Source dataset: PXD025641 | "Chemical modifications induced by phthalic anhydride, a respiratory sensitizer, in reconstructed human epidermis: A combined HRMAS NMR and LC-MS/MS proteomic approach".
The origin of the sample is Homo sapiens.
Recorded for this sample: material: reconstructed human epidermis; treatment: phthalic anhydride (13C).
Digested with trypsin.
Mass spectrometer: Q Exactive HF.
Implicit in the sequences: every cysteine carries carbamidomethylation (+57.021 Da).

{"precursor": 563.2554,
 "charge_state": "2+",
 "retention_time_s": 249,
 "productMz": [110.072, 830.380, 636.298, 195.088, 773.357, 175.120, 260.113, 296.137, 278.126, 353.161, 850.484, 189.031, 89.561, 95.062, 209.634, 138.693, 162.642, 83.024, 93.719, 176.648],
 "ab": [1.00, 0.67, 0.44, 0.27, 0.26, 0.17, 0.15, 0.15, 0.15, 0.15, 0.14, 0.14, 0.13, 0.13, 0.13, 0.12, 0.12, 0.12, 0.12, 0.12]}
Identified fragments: 110.072: Imm-H | 830.380: y8+ | 636.298: y6+ | 195.088: int. HG | 773.357: y7+ | 175.120: y1+ | 296.137: b3+ | 278.126: b3-H2O+ | 353.161: b4+
Suggested sequence: ASHGHSAESSR (confidence 90%)
Modifications: none | Calculated monoisotopic mass: 1124.4959 Da | Error: +0.3 ppm | Share of listed intensity explained: 70% | Backbone bonds with an ion: 4 of 10 | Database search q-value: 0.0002 | Protein match: Filaggrin (FLG, P20930) | Protein positions: 1641-1651 | Neutral mass: 1124.496 Da